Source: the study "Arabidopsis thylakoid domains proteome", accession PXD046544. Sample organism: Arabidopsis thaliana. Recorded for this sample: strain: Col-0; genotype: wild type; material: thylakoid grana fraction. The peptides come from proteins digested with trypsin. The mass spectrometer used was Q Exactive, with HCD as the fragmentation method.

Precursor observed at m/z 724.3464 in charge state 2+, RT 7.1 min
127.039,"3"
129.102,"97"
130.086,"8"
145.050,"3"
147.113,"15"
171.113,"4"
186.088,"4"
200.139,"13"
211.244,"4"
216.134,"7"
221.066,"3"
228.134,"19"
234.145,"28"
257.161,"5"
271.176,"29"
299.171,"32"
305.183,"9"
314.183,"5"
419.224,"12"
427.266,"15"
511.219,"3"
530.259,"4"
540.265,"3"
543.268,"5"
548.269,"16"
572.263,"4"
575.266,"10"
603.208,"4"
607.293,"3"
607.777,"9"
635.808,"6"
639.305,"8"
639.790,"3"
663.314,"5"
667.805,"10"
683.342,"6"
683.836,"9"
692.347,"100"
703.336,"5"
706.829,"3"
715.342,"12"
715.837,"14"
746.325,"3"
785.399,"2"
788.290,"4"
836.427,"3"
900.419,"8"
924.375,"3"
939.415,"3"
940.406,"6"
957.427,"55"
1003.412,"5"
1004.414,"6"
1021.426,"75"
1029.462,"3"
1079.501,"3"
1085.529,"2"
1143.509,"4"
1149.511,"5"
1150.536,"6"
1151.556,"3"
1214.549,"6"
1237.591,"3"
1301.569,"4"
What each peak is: {"129.102": "y1-H2O", "130.086": "y1-NH3", "147.113": "y1", "171.113": "b2", "186.088": "internal-NA", "200.139": "a3", "216.134": "y2-H2O", "228.134": "b3", "234.145": "y2", "257.161": "internal-GAK", "271.176": "a4", "299.171": "b4", "305.183": "y3", "314.183": "internal-GGAK", "419.224": "y4", "427.266": "b5", "511.219": "y9++", "530.259": "y5-H2O", "543.268": "y10-CH4SO++", "548.269": "y5", "572.263": "b11++", "575.266": "y10++", "603.208": "internal-PNM(ox)DE", "607.777": "b12++", "635.808": "y13-CH4SO++", "667.805": "y13++", "692.347": "prec-CH4SO++", "715.342": "prec-H2O++", "715.837": "prec-NH3++", "785.399": "b8", "836.427": "b9-CH4SO", "900.419": "b9", "924.375": "y8", "957.427": "y9-CH4SO", "1003.412": "y9-H2O", "1004.414": "y9-NH3", "1021.426": "y9", "1029.462": "b10", "1085.529": "y10-CH4SO", "1143.509": "b11", "1149.511": "y10", "1214.549": "b12", "1301.569": "b13"}
Match: LGGAKPNM(ox)DENASK, 99%
Molecular formula: C58H98N18O23S; Error: +0.7 ppm; Explained intensity: 89%; Precursor neutral mass: 1446.678 Da